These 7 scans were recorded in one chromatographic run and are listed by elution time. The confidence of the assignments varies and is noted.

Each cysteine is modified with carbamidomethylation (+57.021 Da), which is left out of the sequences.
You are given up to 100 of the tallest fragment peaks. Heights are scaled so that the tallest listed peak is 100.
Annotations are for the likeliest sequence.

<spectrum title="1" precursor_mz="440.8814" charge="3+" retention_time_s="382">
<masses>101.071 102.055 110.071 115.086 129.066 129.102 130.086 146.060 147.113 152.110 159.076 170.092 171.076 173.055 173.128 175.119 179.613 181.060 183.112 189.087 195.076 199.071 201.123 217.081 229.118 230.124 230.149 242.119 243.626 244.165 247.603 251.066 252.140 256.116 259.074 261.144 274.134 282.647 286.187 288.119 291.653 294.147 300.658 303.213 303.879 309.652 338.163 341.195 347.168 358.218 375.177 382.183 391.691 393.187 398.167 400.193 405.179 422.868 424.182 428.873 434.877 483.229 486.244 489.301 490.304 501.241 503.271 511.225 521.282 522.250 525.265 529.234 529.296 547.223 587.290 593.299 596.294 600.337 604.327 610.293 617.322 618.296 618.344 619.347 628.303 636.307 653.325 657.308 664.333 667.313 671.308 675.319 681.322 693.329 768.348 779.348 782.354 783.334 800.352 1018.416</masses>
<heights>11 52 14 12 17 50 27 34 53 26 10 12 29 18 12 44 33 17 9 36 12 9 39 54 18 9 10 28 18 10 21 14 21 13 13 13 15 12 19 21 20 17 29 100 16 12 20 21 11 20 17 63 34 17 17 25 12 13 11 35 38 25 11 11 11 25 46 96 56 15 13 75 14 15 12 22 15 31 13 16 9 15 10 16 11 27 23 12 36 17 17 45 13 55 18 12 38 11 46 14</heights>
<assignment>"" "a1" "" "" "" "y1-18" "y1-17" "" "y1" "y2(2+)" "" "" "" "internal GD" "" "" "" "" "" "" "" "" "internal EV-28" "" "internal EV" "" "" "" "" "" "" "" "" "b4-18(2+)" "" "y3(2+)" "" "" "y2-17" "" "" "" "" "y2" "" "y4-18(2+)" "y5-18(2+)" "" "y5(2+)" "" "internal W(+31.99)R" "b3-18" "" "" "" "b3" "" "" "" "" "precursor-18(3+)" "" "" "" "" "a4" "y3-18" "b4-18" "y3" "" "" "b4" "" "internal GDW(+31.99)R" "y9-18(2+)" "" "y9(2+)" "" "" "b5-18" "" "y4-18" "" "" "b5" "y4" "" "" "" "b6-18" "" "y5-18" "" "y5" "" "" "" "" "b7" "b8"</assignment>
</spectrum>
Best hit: ENREVGDW(+31.99)RK (fairly confident, 90%)
Intensity explained: 50% | Species: Homo sapiens | Neutral mass: 1319.622 Da

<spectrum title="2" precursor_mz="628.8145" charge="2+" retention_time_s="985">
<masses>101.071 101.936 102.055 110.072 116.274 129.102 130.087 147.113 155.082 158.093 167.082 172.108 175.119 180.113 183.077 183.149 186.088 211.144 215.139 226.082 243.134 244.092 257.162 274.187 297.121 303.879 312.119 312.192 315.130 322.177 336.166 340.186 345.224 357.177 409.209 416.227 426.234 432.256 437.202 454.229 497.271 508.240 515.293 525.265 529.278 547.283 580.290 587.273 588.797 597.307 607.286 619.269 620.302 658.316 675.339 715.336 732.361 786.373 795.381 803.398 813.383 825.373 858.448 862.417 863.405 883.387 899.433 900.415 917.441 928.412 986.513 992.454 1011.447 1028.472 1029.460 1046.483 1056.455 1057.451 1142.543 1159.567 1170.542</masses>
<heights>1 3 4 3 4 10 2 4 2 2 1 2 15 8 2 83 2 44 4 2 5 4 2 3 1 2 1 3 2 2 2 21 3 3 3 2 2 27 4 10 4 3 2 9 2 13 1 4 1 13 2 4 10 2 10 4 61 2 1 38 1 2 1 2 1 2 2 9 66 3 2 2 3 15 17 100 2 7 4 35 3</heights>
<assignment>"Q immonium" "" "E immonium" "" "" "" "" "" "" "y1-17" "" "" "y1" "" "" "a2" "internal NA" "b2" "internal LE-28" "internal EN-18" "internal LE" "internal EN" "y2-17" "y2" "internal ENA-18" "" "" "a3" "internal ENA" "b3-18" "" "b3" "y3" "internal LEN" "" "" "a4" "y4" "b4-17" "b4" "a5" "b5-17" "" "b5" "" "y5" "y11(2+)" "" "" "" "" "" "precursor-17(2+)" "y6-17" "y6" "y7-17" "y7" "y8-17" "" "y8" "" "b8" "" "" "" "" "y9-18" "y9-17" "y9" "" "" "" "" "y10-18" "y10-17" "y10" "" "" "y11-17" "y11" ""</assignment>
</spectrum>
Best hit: PLENAGQDSAVR (confident, 99%)
Intensity explained: 85% | Species: Homo sapiens | Neutral mass: 1255.614 Da

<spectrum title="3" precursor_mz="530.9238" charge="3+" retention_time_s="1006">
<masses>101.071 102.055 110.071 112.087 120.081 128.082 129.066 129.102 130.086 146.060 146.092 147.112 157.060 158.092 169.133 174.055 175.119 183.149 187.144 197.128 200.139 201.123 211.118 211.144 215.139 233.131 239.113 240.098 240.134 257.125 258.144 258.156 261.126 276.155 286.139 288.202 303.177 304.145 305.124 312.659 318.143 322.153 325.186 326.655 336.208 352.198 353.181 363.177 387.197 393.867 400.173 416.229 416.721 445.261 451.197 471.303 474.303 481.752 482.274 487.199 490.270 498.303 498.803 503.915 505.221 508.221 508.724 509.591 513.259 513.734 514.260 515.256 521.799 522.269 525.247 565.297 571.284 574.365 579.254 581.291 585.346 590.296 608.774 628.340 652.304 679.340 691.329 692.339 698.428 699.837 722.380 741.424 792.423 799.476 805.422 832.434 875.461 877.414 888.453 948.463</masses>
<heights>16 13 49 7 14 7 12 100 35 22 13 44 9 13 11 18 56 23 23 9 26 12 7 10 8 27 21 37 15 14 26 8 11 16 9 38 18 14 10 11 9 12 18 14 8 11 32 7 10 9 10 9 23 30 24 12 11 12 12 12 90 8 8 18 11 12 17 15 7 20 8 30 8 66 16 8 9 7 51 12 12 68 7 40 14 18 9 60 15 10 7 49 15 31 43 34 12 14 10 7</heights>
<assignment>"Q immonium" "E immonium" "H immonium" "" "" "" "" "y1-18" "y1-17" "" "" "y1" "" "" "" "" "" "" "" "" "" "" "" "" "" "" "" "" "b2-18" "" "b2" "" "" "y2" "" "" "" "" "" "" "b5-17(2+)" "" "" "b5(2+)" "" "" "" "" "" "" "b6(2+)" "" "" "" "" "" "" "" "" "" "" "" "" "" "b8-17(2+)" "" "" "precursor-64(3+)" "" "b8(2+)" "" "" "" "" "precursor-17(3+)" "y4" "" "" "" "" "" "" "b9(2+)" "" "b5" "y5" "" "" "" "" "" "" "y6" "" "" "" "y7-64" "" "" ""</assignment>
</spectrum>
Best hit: KEQEHM(+15.99)INW(+3.99)VEK (fairly confident, 90%)
Intensity explained: 24% | Species: Homo sapiens | Neutral mass: 1589.750 Da

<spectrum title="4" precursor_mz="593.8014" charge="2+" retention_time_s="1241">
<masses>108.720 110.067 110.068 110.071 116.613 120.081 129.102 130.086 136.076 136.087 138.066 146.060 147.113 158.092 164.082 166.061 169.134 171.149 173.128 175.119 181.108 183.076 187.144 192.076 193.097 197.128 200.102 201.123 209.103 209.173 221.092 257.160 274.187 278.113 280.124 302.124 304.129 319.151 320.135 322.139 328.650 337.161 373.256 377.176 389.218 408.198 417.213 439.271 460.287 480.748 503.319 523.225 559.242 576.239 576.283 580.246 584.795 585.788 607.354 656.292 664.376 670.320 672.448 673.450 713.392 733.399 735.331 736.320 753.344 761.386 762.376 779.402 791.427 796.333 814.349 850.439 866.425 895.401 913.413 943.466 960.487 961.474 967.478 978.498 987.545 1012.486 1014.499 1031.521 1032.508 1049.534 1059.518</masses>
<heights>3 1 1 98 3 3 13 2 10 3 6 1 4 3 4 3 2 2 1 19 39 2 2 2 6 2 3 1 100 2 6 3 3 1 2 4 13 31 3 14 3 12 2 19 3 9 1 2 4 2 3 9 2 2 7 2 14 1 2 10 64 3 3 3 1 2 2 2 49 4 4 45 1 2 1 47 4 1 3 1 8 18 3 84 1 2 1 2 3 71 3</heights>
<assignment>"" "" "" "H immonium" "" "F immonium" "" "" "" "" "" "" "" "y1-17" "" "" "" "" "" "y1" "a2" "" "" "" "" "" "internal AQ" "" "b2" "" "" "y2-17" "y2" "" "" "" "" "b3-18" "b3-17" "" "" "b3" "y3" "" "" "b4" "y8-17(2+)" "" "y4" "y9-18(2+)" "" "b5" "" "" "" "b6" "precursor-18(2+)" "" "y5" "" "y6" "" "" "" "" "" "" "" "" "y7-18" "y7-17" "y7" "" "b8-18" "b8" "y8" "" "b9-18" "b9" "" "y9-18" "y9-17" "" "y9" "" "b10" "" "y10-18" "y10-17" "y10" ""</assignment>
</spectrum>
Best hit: HAQAN(+0.98)GFSVVR (confident, 99%)
Intensity explained: 75% | Species: Homo sapiens | Neutral mass: 1185.588 Da

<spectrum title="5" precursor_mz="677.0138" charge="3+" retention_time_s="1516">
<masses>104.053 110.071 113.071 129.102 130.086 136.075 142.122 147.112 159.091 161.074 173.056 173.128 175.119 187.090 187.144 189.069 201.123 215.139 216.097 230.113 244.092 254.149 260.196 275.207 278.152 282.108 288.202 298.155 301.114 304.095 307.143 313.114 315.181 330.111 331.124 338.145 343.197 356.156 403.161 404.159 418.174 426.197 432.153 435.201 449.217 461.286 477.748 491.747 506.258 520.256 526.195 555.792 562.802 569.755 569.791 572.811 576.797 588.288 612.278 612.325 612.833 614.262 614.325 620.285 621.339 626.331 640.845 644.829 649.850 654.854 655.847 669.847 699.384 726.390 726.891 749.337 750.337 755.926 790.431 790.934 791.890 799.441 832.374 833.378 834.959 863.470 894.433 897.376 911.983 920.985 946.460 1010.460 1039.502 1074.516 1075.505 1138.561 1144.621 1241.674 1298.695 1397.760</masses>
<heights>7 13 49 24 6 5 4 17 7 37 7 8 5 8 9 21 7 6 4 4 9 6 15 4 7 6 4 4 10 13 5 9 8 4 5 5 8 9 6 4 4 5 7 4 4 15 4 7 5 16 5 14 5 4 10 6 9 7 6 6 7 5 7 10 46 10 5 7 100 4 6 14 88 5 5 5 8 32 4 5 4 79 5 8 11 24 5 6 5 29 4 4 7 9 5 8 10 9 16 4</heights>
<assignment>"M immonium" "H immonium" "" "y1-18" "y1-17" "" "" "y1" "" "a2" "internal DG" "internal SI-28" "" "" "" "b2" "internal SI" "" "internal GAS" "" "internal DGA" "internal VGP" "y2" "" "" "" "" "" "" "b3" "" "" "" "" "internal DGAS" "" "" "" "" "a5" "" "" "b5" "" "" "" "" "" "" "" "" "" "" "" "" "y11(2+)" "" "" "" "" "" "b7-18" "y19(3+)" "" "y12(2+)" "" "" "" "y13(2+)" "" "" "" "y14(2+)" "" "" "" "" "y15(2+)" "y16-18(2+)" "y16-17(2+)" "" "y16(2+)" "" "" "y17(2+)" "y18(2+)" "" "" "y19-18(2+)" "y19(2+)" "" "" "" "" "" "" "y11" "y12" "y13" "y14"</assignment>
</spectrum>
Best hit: GMDGASIVGPP(+15.99)GPRGPP(+15.99)GHIK (tentative, 55%)
Neutral mass: 2028.020 Da

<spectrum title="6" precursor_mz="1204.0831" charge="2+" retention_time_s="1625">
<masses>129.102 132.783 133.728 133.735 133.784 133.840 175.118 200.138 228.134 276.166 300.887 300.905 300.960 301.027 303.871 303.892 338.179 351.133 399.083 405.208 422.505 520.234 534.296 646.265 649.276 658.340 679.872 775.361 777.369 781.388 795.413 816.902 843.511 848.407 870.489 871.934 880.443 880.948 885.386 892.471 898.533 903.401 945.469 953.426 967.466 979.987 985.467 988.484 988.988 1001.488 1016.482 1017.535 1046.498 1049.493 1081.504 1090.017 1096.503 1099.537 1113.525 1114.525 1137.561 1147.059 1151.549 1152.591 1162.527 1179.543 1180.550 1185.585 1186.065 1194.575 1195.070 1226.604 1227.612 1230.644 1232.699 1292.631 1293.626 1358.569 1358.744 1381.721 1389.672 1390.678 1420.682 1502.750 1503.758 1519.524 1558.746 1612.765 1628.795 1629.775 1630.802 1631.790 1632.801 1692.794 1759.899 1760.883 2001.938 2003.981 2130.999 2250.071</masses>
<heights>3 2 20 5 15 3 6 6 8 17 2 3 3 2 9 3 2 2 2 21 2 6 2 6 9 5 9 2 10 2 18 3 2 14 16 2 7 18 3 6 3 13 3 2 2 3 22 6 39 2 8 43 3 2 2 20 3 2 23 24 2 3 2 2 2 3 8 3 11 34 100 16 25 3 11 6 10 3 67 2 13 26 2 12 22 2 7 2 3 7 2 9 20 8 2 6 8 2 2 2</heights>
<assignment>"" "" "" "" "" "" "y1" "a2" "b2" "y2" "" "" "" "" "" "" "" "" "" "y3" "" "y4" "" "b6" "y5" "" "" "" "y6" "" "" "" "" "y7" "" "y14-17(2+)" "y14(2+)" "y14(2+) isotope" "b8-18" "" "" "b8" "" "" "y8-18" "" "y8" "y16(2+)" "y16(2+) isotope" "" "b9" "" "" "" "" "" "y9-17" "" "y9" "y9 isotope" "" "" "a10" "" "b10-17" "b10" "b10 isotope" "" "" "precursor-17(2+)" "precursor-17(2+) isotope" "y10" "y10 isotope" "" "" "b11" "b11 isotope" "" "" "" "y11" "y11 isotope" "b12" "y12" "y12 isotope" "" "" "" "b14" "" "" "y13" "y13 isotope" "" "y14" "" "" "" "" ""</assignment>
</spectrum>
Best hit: NLSDSEKELYIQHAKEDETR with an M+2 precursor (confident, 99%)
Intensity explained: 61% | Species: Homo sapiens | Neutral mass: 2406.152 Da (M+2 peak)

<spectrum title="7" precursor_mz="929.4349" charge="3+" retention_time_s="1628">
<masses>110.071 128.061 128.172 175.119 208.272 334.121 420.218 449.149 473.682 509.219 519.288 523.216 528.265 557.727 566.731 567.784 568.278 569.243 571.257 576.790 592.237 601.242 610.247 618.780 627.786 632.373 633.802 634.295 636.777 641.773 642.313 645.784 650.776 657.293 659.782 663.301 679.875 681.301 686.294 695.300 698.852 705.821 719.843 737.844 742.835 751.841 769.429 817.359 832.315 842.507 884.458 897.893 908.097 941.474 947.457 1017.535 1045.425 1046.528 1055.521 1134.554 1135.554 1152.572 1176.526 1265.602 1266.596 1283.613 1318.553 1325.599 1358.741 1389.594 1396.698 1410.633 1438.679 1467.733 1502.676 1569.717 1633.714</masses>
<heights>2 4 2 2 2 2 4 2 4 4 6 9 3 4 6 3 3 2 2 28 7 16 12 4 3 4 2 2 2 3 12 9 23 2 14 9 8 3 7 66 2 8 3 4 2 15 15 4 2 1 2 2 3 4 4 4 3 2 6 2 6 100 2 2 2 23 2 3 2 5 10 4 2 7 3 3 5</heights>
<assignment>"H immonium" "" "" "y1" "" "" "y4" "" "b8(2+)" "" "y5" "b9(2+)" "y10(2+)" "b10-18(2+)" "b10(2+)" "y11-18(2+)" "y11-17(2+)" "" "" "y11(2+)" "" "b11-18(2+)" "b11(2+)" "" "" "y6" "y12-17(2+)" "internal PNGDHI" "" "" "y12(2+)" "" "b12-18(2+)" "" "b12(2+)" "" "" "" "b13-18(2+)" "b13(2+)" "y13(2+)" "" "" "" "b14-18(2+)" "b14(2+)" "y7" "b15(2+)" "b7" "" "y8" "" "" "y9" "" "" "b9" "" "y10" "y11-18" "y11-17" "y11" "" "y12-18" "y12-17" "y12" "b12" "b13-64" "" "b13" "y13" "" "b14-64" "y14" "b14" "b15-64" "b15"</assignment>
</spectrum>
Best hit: TM(+15.99)HGHDHNVSSVAIMPNGDHIVSASR with an M+1 precursor (fairly confident, 90%)
Intensity explained: 81% | Species: Homo sapiens | Neutral mass: 2785.283 Da (M+1 peak)

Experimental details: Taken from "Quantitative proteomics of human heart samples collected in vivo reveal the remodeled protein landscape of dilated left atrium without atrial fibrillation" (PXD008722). The sample was prepared from Homo sapiens. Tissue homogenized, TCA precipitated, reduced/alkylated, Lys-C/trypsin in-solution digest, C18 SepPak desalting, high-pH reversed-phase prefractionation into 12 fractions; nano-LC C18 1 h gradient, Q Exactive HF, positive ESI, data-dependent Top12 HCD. The sample: material: right atrium biopsy; clinical group: mitral valve regurgitation; fraction: 2. The protease here was trypsin. The method of fragmentation was HCD.